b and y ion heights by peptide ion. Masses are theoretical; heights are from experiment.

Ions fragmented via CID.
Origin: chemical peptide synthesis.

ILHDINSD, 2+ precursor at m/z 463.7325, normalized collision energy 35
• 706.388  100 = b6+
• 221.077  59 = y2+
• 592.345  41 = b5+
• 397.214  38 = b7++
• 793.420  32 = b7+
• 335.120  17 = y3+
• 364.234  12 = b3+
• 479.261  11 = b4+
• 227.175  6 = b2+
• 353.698  6 = b6++
• 700.290  6 = y6+
• 134.045  5 = y1+
• 448.204  4 = y4+
• 407.190  3 = y7++
• 563.231  3 = y5+
• 813.374  2 = y7+

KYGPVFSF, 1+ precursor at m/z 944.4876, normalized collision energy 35
• 692.377  100 = b6+
• 779.409  99 = b7+
• 653.329  72 = y6+
• 816.393  60 = y7+
• 596.308  51 = y5+
• 545.308  41 = b5+
• 400.187  19 = y3+
• 292.166  5 = b2+
• 349.187  4 = b3+
• 499.255  2 = y4+
• 446.240  1 = b4+

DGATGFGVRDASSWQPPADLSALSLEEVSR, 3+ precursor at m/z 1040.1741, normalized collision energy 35
• 792.417  100 = y15++
• 1535.687  30 = b15+
• 1583.828  18 = y15+
• 768.347  10 = b15++
• 819.421  9 = y7+
• 1090.574  7 = y10+
• 1150.551  7 = b23++
• 932.505  6 = y8+
• 1014.974  6 = b20++
• 1203.658  6 = y11+
• 993.002  5 = y18++
• 1003.542  5 = y9+
• 1221.549  5 = b13+
• 900.919  4 = b18++
• 949.486  4 = y17++
• 1134.517  4 = b12+
• 1407.629  4 = b14+
• 619.305  3 = y5+
• 704.318  3 = b14++
• 732.389  3 = y6+
• 856.447  3 = y16++
• 958.432  3 = b19++
• 1194.067  3 = b24++
• 1285.646  3 = y24++
• 1315.130  3 = b26++
• 1318.685  3 = y12+
• 1486.775  3 = y14+
• 490.262  2 = y4+
• 695.365  2 = y13++
• 743.891  2 = y14++
• 816.874  2 = b16++
• 861.421  2 = b9+
• 976.448  2 = b10+
• 1058.490  2 = b21++
• 1094.009  2 = b22++
• 1207.601  2 = y22++
• 1250.609  2 = b25++
• 1387.691  2 = y26++
• 1389.722  2 = y13+
• 1472.702  2 = b29++
• 1047.485  1 = b11+
• 1429.186  1 = b28++

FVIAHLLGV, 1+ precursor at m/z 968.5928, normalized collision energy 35
• 794.492  100 = b7+
• 681.408  79 = b6+
• 851.514  36 = b8+
• 568.324  19 = b5+
• 538.335  9 = y5+
• 609.372  6 = y6+
• 722.456  6 = y7+

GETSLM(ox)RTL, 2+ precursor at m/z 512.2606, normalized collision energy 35
• 419.229  100 = y7++
• 446.713  71 = b8++
• 536.286  49 = y4+
• 736.402  29 = y6+
• 389.251  26 = y3+
• 649.370  20 = y5+
• 837.450  20 = y7+
• 488.235  17 = b5+
• 288.119  14 = b3+
• 791.372  14 = b7+
• 187.071  9 = b2+
• 233.150  9 = y2+
• 635.271  9 = b6+
• 892.419  9 = b8+
• 375.151  6 = b4+
• 483.750  3 = y8++

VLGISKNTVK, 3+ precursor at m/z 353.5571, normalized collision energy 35
• 423.756  100 = y8++
• 480.298  21 = y9++
• 213.160  8 = b2+
• 338.703  1 = y6++

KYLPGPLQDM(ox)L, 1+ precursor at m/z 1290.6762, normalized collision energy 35
• 886.434  100 = y8+
• 1012.546  38 = b9+
• 999.518  27 = y9+
• 897.519  9 = b8+
• 732.360  8 = y6+
• 1159.582  7 = b10+
• 1162.581  7 = y10+
• 769.461  5 = b7+
• 789.381  5 = y7+

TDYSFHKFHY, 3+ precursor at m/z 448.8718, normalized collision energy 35
• 564.767  100 = y8++
• 622.280  39 = y9++
• 217.082  16 = b2+
• 483.235  12 = y7++
• 439.719  8 = y6++
• 582.267  8 = b9++
• 440.203  5 = b7++
• 182.081  4 = y1+
• 380.145  1 = b3+
• 594.303  1 = y4+